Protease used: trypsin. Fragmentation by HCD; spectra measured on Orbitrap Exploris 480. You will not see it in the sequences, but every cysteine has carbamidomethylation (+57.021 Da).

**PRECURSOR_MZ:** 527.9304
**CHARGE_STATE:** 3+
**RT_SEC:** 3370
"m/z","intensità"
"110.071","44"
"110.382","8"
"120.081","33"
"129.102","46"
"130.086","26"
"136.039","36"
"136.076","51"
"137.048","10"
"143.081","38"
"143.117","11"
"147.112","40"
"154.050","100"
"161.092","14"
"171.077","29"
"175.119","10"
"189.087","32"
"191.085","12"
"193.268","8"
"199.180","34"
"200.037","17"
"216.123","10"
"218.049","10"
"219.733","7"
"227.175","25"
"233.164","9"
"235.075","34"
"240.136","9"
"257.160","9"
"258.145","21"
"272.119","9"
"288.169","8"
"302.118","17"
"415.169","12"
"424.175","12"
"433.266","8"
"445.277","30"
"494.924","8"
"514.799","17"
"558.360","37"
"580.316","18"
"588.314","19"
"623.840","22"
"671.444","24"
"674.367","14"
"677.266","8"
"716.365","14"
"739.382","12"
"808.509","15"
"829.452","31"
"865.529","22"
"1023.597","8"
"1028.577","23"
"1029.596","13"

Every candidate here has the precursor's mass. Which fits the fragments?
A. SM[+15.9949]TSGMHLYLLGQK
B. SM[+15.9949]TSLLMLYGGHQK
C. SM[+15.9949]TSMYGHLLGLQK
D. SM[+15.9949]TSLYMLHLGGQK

Answer: C
Matched ions (b and y): 7 for A, 5 for B, 13 for C and 5 for D.

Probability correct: 99%
Fragment annotation:
imm H 110.071
y1-H2O 129.102
y1-NH3 130.086
imm Y 136.076
y1 147.112
b2-CH4SO 171.077
b2 235.075
y2-H2O 257.160
y2-NH3 258.145
y8^2+ 433.266
y4 445.277
y9^2+ 514.799
y5 558.360
y10^2+ 580.316
y11^2+ 623.840
y6 671.444
y12^2+ 674.367
y7 808.509
y8 865.529
y9 1028.577